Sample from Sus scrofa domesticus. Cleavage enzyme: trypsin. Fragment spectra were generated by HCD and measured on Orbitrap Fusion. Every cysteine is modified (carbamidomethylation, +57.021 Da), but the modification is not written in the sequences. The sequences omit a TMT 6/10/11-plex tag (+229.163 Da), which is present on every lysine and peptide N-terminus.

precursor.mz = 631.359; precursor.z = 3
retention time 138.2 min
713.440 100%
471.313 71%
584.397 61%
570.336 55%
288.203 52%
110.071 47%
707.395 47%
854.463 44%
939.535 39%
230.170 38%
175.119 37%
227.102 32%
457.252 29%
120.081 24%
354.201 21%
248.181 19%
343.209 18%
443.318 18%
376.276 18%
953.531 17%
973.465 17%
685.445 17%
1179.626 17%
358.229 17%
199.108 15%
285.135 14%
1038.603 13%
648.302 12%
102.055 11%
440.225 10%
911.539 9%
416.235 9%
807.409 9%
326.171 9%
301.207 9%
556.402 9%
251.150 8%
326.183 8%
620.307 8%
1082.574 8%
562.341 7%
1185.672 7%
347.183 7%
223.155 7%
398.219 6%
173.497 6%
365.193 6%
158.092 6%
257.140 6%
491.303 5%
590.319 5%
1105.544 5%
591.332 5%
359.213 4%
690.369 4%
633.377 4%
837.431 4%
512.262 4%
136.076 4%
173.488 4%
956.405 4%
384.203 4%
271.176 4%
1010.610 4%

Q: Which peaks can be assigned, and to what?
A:
imm E 102.06
imm H 110.07
imm F 120.08
y1-NH3 158.09
y1 175.12
int EP-CO 199.11
int HL-CO 223.16
int EP 227.10
cleaved tag 230.17
int HL 251.15
int FH-CO 257.14
int FH 285.14
b1 301.21
int PEV 326.17
y3-NH3 326.18
y3 343.21
y6 2+ 354.20
b2 358.23
int HLN 365.19
int VFH 384.20
int FHL 398.22
y4-NH3 440.23
a3 443.32
y4 457.25
b3 471.31
int FHLN 512.26
a4 556.40
y5 570.34
b4 584.40
y10 2+ 590.32
a5 685.45
y6-NH3 690.37
y6 707.40
b5 713.44
y7-NH3 837.43
y7 854.46
a7 911.54
b7 939.54
y8 953.53
a8 1010.61
b8 1038.60
y9 1082.57
y10 1179.63
b9 1185.67

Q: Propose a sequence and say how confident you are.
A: AGLLEPEVFHLNPAR
Confidence: 99%

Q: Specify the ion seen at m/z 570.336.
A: The ion y5 accounts for m/z 570.336: the last 5 residues (LNPAR), charge 1+.